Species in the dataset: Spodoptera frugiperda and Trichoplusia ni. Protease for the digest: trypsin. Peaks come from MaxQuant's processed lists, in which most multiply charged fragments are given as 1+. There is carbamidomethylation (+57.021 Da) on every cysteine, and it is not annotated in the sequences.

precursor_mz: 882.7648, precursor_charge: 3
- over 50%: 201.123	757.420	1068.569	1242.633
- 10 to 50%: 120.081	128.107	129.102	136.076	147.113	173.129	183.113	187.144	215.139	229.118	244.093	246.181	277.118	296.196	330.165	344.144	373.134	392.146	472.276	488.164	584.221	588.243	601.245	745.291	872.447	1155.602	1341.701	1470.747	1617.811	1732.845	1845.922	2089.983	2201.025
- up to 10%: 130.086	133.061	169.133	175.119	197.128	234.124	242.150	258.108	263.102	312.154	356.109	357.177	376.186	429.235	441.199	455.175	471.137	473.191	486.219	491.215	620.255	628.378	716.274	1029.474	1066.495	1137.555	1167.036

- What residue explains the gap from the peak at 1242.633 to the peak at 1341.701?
  Gap: 99.068 | Match: valine (V) | Residue mass: 99.068

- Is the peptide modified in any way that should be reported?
  No.

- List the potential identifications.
  - VTIDQEDLDFEVSSPVDERPEVK | confident, 99%

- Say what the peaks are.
  Imm-F at 120.081; y1-H2O at 129.102; y1-NH3 at 130.086; y1 at 147.113; int(PV-CO) at 169.133; a2 at 173.129; b2-H2O at 183.113; int(TI-CO) at 187.144; int(PV) at 197.128; b2 at 201.123; int(TI) at 215.139; int(ID) at 229.118; int(DQ) at 244.093; y2 at 246.181; int(QE) at 258.108; int(DF) at 263.102; int(FE) at 277.118; b3-H2O at 296.196; int(PVD) at 312.154; int(TID) at 330.165; int(DLD) at 344.144; int(IDQ) at 357.177; int(DQE) at 373.134; int(LDF) at 376.186; int(DFE) at 392.146; b4 at 429.235; int(PVDE) at 441.199; y4 at 472.276; int(EDLD) at 473.191; int(IDQE) at 486.219; int(DQED) at 488.164; int(DLDF) at 491.215; y5 at 628.378; y6 at 757.420; y7 at 872.447; b9 at 1029.474; y9 at 1068.569; y10 at 1155.602; y20++ at 1167.036; y11 at 1242.633; y12 at 1341.701; y13 at 1470.747; y14 at 1617.811; y15 at 1732.845; y16 at 1845.922; y18 at 2089.983; y19-NH3 at 2201.025

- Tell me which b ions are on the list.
  b2, b4 and b9.

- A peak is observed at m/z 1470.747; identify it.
  The peak at m/z 1470.747 is the ion y13, which here means the last 13 residues (EVSSPVDERPEVK), charge 1+.